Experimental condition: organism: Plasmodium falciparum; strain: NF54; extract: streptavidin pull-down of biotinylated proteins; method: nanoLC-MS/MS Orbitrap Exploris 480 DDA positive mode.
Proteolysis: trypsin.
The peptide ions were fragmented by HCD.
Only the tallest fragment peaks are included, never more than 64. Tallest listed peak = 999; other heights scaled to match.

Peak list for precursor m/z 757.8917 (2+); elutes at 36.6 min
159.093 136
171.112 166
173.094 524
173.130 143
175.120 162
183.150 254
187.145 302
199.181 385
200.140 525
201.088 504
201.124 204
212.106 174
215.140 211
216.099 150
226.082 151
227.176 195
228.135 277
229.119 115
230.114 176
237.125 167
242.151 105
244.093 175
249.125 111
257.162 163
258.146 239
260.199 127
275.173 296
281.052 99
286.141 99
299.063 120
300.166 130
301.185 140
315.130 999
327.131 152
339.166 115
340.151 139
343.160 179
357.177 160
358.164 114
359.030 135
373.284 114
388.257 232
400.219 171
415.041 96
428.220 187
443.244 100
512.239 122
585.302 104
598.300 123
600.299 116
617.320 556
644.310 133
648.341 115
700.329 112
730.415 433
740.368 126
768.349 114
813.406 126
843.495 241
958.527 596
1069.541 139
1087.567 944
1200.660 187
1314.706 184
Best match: AENLEDLINDIQK
Conf.: high, 99%
Next best: none in contention
PTMs: none | Monoisotopic mass: 1513.7624 Da | Error: +4.3 ppm | Share of listed intensity explained: 70% | Bond coverage: 9 of 12 | Measured neutral mass: 1513.769 Da
Annotated peaks:
159.093 136 none
171.112 166 none
173.094 524 a_2
173.130 143 none
175.120 162 none
183.150 254 none
187.145 302 none
199.181 385 int. LI-28
200.140 525 int. NL-28
201.088 504 b_2
201.124 204 int. DL-28
212.106 174 none
215.140 211 none
216.099 150 int. EN-28
226.082 151 int. EN-18
227.176 195 int. LI
228.135 277 int. NL
229.119 115 int. DL
230.114 176 none
237.125 167 none
242.151 105 int. IQ
244.093 175 int. EN
249.125 111 none
257.162 163 y_2-18
258.146 239 y_2-17
260.199 127 none
275.173 296 y_2
281.052 99 none
286.141 99 none
299.063 120 none
300.166 130 none
301.185 140 none
315.130 999 b_3
327.131 152 none
339.166 115 int. ENL-18
340.151 139 int. LED-18
343.160 179 int. IND
357.177 160 int. ENL
358.164 114 int. LED
359.030 135 none
373.284 114 none
388.257 232 y_3
400.219 171 a_4
415.041 96 none
428.220 187 b_4
443.244 100 none
512.239 122 none
585.302 104 none
598.300 123 none
600.299 116 y_5-17
617.320 556 y_5
644.310 133 none
648.341 115 none
700.329 112 none
730.415 433 y_6
740.368 126 none
768.349 114 b_7-17
813.406 126 none
843.495 241 y_7
958.527 596 y_8
1069.541 139 y_9-18
1087.567 944 y_9
1200.660 187 y_10
1314.706 184 y_11